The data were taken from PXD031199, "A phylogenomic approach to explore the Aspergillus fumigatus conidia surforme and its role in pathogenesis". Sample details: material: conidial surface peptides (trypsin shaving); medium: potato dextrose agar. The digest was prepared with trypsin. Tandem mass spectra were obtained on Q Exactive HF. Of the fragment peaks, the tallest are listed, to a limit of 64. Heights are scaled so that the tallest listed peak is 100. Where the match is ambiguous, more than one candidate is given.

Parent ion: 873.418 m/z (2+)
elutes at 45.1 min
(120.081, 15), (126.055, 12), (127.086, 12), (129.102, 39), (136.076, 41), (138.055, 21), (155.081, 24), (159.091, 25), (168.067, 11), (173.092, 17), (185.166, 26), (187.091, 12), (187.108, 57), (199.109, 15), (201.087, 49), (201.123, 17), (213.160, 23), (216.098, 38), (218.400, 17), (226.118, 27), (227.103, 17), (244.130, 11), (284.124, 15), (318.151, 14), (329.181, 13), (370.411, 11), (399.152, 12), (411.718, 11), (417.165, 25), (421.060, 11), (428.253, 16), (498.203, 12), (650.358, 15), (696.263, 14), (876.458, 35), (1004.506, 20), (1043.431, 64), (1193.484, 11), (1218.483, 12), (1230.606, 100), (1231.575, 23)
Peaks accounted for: 650.358 = y5 | 876.458 = y7 +PE | 1004.506 = y9 +GA | 1230.606 = y11 +PE | 201.087 = b2 +AE | 417.165 = b4 +TD | 284.124 = b3-H2O | 399.152 = b4-H2O | 173.092 = a2 | 226.118 = internal GAP | 329.181 = internal ISQ | 120.081 = Imm-F
Candidate: AETDVPEGAPEFISQR (fairly high, 90%)
PTMs: none
Formula: C75H116N20O28
Share of listed intensity explained: 36%
Cleavages seen: 6 of 15